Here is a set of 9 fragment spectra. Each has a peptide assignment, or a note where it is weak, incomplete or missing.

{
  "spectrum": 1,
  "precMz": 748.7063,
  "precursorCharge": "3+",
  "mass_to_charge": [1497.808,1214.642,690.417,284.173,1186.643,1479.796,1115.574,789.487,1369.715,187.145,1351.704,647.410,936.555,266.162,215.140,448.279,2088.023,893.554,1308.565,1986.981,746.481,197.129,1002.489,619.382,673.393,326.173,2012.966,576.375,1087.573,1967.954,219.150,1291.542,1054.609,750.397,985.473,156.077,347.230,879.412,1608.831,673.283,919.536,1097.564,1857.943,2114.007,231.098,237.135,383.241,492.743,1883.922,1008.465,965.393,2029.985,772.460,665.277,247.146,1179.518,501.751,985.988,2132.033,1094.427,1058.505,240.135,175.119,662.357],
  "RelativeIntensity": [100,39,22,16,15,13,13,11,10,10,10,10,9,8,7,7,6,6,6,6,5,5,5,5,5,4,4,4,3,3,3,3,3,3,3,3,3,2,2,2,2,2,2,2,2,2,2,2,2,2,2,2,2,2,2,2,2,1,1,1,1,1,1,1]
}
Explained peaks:
y6: 690.417
y7: 789.487
a2: 187.145
y8: 936.555
b2: 215.140
y4: 448.279
b11: 1308.565
b2-H2O: 197.129
y5: 619.382
y6-NH3: 673.393
b3-H2O: 326.173
y17-NH3: 2012.966
b11-NH3: 1291.542
y3: 347.230
b7: 879.412
y14: 1608.831
y8-NH3: 919.536
y18-NH3: 2114.007
y16-NH3: 1883.922
b8: 1008.465
y17: 2029.985
y7-NH3: 772.460
b10: 1179.518
Candidate peptides:
1) ITEYEKDENGEFVAK(carb)TSLK 90%
Chemical formula: C98H154N24O36
Matched intensity: 27%

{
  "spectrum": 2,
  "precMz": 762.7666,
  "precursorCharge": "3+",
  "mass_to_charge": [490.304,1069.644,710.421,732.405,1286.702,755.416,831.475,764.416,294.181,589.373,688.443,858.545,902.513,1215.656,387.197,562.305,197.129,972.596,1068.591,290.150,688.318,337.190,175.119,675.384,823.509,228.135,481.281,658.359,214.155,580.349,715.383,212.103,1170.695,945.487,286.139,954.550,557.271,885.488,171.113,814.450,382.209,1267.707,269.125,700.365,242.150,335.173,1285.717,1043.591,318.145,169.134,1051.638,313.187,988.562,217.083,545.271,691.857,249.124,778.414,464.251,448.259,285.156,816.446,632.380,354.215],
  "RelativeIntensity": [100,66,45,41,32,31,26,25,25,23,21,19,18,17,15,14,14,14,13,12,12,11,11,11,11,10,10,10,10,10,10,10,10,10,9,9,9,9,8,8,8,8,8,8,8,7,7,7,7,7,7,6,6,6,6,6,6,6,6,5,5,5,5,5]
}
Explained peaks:
y4: 490.304
y10: 1069.644
b6: 732.405
b7: 831.475
y2: 294.181
y5: 589.373
y6: 688.443
y8: 858.545
b8: 902.513
b4: 562.305
y3^2: 197.129
y9: 972.596
b5: 675.384
internal IN: 228.135
internal PNGLV: 481.281
b5-NH3: 658.359
internal PNGLVV: 580.349
b6-NH3: 715.383
internal PN: 212.103
y11: 1170.695
internal AVD: 286.139
b8-NH3: 885.488
internal IG: 171.113
b7-NH3: 814.450
internal PNGL: 382.209
y12-H2O: 1267.707
internal PNG: 269.125
b2: 335.173
y12: 1285.717
b2-NH3: 318.145
internal DT: 217.083
b4-NH3: 545.271
b3: 448.259
internal NIG: 285.156
Candidate peptides:
1) (carb)-KYINIGVAVDTPNGLVVPVFK 50%
2) K(carb)YINIGVAVDTPNGLVVPVFK 35%

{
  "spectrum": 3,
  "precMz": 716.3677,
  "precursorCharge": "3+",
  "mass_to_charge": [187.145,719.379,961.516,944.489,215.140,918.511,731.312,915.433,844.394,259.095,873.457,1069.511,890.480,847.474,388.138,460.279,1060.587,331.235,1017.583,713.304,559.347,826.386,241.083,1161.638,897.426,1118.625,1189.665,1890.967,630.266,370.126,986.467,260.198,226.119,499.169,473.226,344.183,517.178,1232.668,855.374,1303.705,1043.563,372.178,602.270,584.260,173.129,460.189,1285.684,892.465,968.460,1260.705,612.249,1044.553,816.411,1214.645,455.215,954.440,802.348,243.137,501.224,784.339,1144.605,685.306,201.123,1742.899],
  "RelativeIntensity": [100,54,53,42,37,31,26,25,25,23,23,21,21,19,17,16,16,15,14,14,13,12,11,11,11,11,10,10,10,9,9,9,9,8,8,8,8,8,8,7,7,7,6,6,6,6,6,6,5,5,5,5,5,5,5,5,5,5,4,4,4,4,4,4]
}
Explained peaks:
a2: 187.145
y6: 719.379
y8: 961.516
y8-NH3: 944.489
b2: 215.140
b6: 731.312
b8: 915.433
b7: 844.394
internal EE: 259.095
y7-NH3: 873.457
b10-H2O: 1069.511
y7: 890.480
internal EEE: 388.138
y4: 460.279
y9: 1060.587
y3: 331.235
b6-H2O: 713.304
y5: 559.347
b7-H2O: 826.386
internal EE-H2O: 241.083
y10: 1161.638
b8-H2O: 897.426
internal EEE-H2O: 370.126
b9: 986.467
y2: 260.198
b4: 473.226
b3: 344.183
internal EEEE: 517.178
y11: 1232.668
y12: 1303.705
y9-NH3: 1043.563
internal LEE: 372.178
b5: 602.270
b5-H2O: 584.260
internal TV-CO: 173.129
internal C(cam)VEA: 460.189
b9-H2O: 968.460
b4-H2O: 455.215
internal LEEE: 501.224
y10-NH3: 1144.605
internal TV: 201.123
Candidate peptides:
1) TLEEEEIAATVAK(carb)C(cam)VEALK 90%
Chemical formula: C91H155N23O34S
Matched intensity: 79%

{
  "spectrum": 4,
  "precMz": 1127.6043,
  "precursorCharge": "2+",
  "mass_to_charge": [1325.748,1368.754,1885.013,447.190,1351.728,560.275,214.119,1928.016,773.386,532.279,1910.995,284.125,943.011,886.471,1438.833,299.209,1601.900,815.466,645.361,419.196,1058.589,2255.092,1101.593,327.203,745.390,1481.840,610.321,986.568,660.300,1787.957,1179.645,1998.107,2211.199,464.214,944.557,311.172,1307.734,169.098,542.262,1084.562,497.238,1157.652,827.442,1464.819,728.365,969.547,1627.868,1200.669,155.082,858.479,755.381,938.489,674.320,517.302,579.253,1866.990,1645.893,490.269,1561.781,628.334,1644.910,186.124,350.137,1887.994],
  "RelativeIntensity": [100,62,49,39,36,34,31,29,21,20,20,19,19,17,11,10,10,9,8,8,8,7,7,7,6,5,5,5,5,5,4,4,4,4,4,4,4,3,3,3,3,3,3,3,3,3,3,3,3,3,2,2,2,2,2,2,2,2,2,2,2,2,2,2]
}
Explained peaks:
y12: 1368.754
internal PGEY: 447.190
y12-NH3: 1351.728
internal PGEYI: 560.275
b3: 214.119
y17: 1928.016
b8: 773.386
y17-NH3: 1910.995
internal PGE: 284.125
b9: 886.471
a4: 299.209
y7: 815.466
y5: 645.361
y9: 1101.593
b4: 327.203
a8: 745.390
y13: 1481.840
b7: 610.321
y8: 986.568
internal PA: 169.098
y9-NH3: 1084.562
y13-NH3: 1464.819
y8-NH3: 969.547
y14-NH3: 1627.868
y10: 1200.669
internal PG: 155.082
a9: 858.479
b8-H2O: 755.381
y4: 517.302
y5-NH3: 628.334
y14: 1644.910
a3: 186.124
internal GEY: 350.137
Candidate peptides:
1) GGVIPGEYIPAVDK(carb)GIQEQLK 90%
Chemical formula: C101H164N26O32
Matched intensity: 57%

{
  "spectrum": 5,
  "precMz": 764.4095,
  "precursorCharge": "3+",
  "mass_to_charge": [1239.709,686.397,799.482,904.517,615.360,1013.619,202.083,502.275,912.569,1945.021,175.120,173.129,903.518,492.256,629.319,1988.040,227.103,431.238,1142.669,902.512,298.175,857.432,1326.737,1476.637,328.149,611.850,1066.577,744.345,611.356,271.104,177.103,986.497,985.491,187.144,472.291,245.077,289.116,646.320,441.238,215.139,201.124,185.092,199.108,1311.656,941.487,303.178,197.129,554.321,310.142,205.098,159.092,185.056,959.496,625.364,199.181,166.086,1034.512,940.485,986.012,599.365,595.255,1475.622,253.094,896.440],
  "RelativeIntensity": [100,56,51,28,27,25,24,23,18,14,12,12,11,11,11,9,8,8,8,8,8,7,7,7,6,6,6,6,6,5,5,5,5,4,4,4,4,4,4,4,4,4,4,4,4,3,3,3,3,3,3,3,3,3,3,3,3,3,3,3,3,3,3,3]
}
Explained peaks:
y1: 175.120
y4: 492.256
y5: 629.319
b3: 298.175
y7: 857.432
y6: 744.345
y8 M+1: 986.497
y8: 985.491
b2: 185.092
y16^2: 940.485
Candidate peptides:
1) SPLIHQLFAGQLQIDHPYGR via the M+1 peak 90%
Chemical formula: C105H160N30O28
Matched intensity: 11%

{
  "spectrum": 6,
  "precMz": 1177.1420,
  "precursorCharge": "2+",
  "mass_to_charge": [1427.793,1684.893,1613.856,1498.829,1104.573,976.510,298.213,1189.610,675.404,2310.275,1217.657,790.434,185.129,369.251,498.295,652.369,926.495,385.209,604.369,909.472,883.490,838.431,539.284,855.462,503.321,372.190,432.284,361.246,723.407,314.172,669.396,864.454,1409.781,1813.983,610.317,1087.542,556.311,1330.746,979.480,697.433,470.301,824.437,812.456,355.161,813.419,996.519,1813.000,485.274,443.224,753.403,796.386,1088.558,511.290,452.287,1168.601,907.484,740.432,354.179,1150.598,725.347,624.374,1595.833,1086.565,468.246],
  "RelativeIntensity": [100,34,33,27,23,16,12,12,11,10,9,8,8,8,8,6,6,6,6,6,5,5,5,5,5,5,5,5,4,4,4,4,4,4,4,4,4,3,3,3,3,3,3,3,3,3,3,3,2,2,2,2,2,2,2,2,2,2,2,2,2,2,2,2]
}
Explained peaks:
y13: 1427.793
y16: 1684.893
y15: 1613.856
y14: 1498.829
y10: 1104.573
y9: 976.510
b3: 298.213
y7: 675.404
y11: 1217.657
y8: 790.434
b2: 185.129
b4: 369.251
b5: 498.295
b6-NH3: 652.369
b9: 926.495
y6: 604.369
b9-NH3: 909.472
b8-NH3: 838.431
b8: 855.462
y5: 503.321
internal AEK(carb): 372.190
y4: 432.284
y3: 361.246
b7-NH3: 723.407
internal LAE: 314.172
b6: 669.396
y13-H2O: 1409.781
y10-NH3: 1087.542
y12: 1330.746
a5: 470.301
internal ADAP: 355.161
internal LAEK(carb): 485.274
internal AEK(carb)A: 443.224
internal PLIQ: 452.287
b7: 740.432
internal AEK(carb)-H2O: 354.179
y10-H2O: 1086.565
Candidate peptides:
1) AILAEK(carb)ADAPLIQWDATAATLK 90%
Chemical formula: C106H173N27O33
Matched intensity: 80%

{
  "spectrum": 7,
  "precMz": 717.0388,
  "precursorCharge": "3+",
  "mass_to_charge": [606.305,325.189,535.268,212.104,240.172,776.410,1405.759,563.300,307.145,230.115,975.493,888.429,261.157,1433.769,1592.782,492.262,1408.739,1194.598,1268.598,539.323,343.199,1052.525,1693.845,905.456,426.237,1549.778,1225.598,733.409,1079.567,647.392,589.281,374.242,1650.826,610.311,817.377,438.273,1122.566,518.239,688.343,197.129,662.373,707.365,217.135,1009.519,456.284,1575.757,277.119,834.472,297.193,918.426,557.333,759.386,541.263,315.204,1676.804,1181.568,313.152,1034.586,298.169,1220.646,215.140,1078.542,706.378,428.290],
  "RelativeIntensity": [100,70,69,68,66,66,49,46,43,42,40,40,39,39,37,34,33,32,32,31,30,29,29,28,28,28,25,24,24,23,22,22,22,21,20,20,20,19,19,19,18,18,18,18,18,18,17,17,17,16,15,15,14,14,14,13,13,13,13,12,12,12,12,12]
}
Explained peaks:
y5: 606.305
b4-H2O: 325.189
y4: 535.268
b3-H2O: 212.104
y7: 776.410
y2: 307.145
b3: 230.115
y8-NH3: 888.429
y14: 1592.782
y11: 1268.598
b6-H2O: 539.323
b4: 343.199
y9: 1052.525
y8: 905.456
internal LTPN: 426.237
y5-NH3: 589.281
b5-H2O: 438.273
y4-NH3: 518.239
y6-NH3: 688.343
internal TL-H2O: 197.129
b5: 456.284
y14-NH3: 1575.757
internal EF: 277.119
b6: 557.333
y7-NH3: 759.386
internal PNLSE: 541.263
a4: 315.204
y15-NH3: 1676.804
y10: 1181.568
internal TPN: 313.152
internal TL: 215.140
a5: 428.290
Candidate peptides:
1) GATLLTPNLSEFEAVAGK(carb)C(cam)K 90%
Chemical formula: C93H153N25O31S
Matched intensity: 55%

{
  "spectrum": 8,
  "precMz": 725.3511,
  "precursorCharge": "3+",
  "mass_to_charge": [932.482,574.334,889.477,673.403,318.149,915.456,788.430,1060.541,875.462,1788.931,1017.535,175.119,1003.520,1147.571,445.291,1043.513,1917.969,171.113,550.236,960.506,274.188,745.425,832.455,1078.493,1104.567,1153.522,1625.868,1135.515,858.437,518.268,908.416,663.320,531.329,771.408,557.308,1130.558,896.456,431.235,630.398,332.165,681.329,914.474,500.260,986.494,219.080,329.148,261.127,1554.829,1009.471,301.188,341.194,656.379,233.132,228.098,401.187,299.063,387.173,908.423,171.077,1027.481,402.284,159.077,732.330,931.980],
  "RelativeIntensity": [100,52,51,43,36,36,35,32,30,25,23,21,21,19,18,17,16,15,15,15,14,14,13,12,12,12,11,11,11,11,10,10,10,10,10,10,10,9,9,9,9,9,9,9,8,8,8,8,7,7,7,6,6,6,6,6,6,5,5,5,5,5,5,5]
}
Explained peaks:
y8: 932.482
y4: 574.334
y5: 673.403
b3: 318.149
y8-NH3: 915.456
y6: 788.430
y10: 1060.541
y7: 875.462
y1: 175.119
y9: 1003.520
y11: 1147.571
y3: 445.291
y10-NH3: 1043.513
b2: 171.113
y2: 274.188
b12-H2O: 1153.522
y7-NH3: 858.437
b5: 518.268
b9-H2O: 908.416
b6-H2O: 663.320
y6-NH3: 771.408
y4-NH3: 557.308
y11-NH3: 1130.558
b4: 431.235
internal AM(ox)L: 332.165
b6: 681.329
y8-H2O: 914.474
b5-H2O: 500.260
y9-NH3: 986.494
internal AM(ox): 219.080
internal M(ox)L: 261.127
b10-H2O: 1009.471
y5-NH3: 656.379
internal M(ox)L-CO: 233.132
b10: 1027.481
internal TG: 159.077
Candidate peptides:
1) VAM(ox)LSYSTGTSGAGSDVEK(carb)VR 90%
Chemical formula: C89H148N26O35S
Matched intensity: 67%

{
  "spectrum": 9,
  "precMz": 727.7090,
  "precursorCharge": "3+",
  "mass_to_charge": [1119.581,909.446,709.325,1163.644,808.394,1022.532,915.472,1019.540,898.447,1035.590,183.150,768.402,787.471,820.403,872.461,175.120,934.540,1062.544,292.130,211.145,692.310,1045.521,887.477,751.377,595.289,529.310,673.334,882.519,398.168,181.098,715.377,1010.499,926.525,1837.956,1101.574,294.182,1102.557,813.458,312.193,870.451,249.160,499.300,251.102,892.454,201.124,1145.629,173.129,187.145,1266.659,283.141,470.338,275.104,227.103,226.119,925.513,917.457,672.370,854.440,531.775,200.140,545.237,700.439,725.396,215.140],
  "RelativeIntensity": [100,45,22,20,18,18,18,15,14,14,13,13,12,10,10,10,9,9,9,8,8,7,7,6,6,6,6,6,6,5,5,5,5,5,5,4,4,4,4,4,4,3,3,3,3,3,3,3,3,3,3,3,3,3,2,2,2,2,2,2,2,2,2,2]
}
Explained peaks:
y9: 1119.581
y7: 909.446
y5: 709.325
y6: 808.394
y8: 1022.532
b8: 915.472
b8-NH3: 898.447
internal PL-CO: 183.150
b7: 768.402
y13-NH3^2: 820.403
y1: 175.120
b9: 1062.544
internal YQ: 292.130
internal PL: 211.145
y5-NH3: 692.310
b9-NH3: 1045.521
a8: 887.477
b7-NH3: 751.377
y4: 595.289
internal PGQD: 398.168
y9-H2O: 1101.574
internal PLT-H2O: 294.182
y9-NH3: 1102.557
internal PLT: 312.193
internal TV: 201.124
internal TV-CO: 173.129
internal LT-CO: 187.145
y10: 1266.659
internal PGQ: 283.141
b9^2: 531.775
b2: 200.140
internal PGQDF: 545.237
internal LT: 215.140
Candidate peptides:
1) KAK(carb)PGQDFFPLTVNYQER 70%
2) K(carb)AKPGQDFFPLTVNYQER 10%
3) (carb)-KAKPGQDFFPLTVNYQER 10%

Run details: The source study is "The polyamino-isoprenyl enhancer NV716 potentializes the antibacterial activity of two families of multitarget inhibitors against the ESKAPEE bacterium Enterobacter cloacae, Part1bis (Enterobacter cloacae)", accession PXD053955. Sample origin: Enterobacter cloacae. Digestion was done with trypsin. The mass spectrometer used for acquisition was Q Exactive Plus. Fragment peaks have been charge-reduced to 1+ wherever their charge could be determined.